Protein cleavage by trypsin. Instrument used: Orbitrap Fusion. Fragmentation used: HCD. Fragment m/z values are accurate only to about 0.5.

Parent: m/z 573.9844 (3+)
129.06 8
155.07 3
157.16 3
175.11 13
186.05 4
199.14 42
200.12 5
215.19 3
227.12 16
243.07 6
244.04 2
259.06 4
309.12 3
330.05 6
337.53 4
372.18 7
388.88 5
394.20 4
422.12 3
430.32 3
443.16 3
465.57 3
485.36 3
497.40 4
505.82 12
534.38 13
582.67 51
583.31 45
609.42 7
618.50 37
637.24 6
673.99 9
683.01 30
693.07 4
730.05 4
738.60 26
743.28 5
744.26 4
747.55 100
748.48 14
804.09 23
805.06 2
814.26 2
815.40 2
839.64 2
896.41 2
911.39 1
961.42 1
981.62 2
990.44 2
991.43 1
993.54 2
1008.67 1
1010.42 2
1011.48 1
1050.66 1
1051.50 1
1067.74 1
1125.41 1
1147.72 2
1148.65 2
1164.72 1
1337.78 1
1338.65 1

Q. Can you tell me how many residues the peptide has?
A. It contains 16 residues.

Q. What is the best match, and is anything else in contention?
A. IIEEAPGPGISPEVRR, high

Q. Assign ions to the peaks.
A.
747.55: y14++
582.67: y11++
199.14: a2+
618.50: y12++
683.01: y13++
738.60: y14-H2O++
804.09: y15++
227.12: b2+
534.38: y10++
175.11: y1+
505.82: y9++
673.99: y13-H2O++
609.42: y12-H2O++
372.18: y6++
743.28: y6+
430.32: y3+
485.36: b4+

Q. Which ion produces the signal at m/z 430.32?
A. m/z 430.32, ion y3+, the last 3 residues (VRR), charge 1+.